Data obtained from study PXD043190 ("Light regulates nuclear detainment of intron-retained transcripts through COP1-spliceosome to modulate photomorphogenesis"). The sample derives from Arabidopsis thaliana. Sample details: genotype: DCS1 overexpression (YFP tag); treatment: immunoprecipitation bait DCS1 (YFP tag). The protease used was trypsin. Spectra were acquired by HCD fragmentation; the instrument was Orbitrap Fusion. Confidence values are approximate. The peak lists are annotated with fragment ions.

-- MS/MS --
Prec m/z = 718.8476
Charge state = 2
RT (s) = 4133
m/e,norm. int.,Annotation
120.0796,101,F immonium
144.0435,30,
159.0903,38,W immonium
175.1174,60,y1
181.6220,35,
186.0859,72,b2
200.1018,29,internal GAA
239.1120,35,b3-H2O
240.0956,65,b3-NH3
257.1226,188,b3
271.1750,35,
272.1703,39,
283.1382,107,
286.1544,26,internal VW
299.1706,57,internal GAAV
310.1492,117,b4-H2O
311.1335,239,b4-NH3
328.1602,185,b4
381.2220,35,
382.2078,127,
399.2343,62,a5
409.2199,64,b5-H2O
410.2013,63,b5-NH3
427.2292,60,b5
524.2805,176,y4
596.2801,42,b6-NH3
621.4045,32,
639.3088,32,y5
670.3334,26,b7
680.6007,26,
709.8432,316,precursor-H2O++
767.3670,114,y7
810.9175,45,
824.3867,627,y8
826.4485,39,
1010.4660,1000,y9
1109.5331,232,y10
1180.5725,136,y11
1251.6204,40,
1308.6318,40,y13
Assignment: QGAAVWGGADTFTR - secure
Modified residues: none | Formula: C63H93N19O20 | Calculated mass: 1435.6844 Da | Matched intensity: 88% | Bonds covered: 10 of 13 | Measured neutral mass: 1435.681 Da | Residues the ladder does not order: G8-A9, T11-T13